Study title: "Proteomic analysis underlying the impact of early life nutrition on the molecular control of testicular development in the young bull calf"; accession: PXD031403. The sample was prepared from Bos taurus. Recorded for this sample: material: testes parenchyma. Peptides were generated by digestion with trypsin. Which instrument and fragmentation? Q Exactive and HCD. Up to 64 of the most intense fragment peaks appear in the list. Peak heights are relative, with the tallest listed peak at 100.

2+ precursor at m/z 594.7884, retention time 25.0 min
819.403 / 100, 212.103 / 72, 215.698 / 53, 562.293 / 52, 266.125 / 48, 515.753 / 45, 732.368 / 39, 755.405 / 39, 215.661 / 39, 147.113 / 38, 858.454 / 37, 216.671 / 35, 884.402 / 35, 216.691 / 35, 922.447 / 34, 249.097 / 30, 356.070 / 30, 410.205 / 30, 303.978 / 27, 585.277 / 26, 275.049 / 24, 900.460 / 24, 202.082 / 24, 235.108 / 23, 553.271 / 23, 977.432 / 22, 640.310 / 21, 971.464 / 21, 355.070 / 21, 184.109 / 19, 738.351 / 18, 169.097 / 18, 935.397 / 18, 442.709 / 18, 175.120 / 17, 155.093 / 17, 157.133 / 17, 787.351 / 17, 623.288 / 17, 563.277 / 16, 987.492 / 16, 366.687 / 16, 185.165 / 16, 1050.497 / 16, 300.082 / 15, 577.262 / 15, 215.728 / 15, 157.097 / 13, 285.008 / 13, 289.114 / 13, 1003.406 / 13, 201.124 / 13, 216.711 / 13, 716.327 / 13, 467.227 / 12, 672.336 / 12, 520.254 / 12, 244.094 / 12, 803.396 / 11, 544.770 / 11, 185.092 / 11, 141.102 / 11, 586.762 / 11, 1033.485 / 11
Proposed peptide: SNSPAPASAMAGK, probability 0.65
Observed mass: 1187.562 Da
Fragment assignments:
y1+	147.113
b2+	202.082
b3+	289.114
y8++	366.687
y8+	732.368
y9+	803.396
y10+	900.460
y11+	987.492